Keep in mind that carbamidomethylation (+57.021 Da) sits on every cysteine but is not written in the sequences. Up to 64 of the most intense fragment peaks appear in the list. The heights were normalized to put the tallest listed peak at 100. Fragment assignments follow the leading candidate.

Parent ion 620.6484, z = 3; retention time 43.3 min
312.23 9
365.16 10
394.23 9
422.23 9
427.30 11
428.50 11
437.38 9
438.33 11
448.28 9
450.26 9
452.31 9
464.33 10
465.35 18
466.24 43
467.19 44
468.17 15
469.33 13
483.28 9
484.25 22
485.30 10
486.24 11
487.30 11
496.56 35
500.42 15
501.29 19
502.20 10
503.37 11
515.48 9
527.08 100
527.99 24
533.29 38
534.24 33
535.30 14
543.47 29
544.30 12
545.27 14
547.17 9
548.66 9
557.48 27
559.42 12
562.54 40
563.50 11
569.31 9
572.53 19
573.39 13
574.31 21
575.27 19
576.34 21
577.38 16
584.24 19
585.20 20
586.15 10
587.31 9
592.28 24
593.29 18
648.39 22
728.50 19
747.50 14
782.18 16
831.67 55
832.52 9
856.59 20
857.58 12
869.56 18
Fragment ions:
533.29	y4
648.39	y5
747.50	y6
496.56	y8^2+
782.18	y13^2+
831.67	y14^2+
869.56	b8
557.48	b10^2+
Candidate: VVVNDKDVPFVDPNM(ox)R (very strong)
Calculated monoisotopic mass: 1858.9247 Da; Matched intensity: 19%; From protein: carbamoyl-phosphate synthase (ammonia) (TCDM_06187, V5DDF4); Protein positions: 146-161

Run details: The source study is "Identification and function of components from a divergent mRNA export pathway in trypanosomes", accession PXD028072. Sample: Trypanosoma cruzi Dm28c. Experimental condition: strain: Dm28c; genotype: wild type. The protein sample was treated with trypsin for digestion. For these measurements the instrument was LTQ Orbitrap XL ETD. Low-resolution MS/MS; allow 0.5 m/z on fragment masses.